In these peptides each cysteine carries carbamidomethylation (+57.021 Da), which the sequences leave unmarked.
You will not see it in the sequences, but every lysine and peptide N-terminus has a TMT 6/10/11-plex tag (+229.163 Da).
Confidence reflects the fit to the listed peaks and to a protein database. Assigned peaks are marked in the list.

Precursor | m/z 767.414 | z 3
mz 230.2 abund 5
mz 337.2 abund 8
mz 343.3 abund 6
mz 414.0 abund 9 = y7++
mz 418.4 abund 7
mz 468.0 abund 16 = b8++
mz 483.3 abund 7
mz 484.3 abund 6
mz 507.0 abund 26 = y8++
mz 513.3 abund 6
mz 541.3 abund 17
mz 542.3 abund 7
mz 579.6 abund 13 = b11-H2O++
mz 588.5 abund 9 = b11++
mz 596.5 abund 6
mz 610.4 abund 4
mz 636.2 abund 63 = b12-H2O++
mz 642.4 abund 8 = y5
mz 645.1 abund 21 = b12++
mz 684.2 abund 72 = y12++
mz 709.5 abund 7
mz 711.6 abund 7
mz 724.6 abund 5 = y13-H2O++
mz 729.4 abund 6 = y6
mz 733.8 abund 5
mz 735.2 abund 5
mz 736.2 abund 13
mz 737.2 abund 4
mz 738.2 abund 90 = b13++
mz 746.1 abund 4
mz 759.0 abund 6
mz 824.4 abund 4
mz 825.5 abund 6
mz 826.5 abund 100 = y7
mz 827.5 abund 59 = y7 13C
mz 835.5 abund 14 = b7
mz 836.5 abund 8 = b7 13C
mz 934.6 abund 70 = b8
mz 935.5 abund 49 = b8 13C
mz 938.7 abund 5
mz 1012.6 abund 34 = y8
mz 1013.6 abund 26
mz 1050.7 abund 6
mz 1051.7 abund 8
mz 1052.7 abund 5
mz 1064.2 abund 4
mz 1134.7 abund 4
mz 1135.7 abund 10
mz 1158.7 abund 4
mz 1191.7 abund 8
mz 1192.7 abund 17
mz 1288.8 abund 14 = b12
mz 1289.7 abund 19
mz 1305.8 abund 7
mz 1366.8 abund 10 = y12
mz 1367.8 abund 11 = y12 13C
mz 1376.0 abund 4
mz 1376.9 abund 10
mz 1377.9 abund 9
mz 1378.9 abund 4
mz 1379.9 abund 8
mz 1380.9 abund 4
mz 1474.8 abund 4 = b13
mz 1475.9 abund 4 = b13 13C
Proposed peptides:
  YGAASGVVPGSLWPSPEQLR (fairly confident)
Modifications: only the fixed ones | Chemical formula: C102[13C]4H163N26[15N]O30 | Monoisotopic mass: 2299.2164 Da | Cleavages seen: 7 of 19 | Species: Homo sapiens | Measured neutral mass: 2299.220 Da | Order not fixed by the main ion series: Y1-V7, P9-S11, P16-R20

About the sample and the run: Taxonomy: Homo sapiens. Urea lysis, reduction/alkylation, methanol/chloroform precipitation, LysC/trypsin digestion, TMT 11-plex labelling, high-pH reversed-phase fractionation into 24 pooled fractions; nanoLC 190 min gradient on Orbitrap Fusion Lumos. Digestion protease: trypsin. Data were collected with CID fragmentation on Orbitrap Fusion Lumos. Fragments were measured at unit resolution, so match them within 0.5 m/z.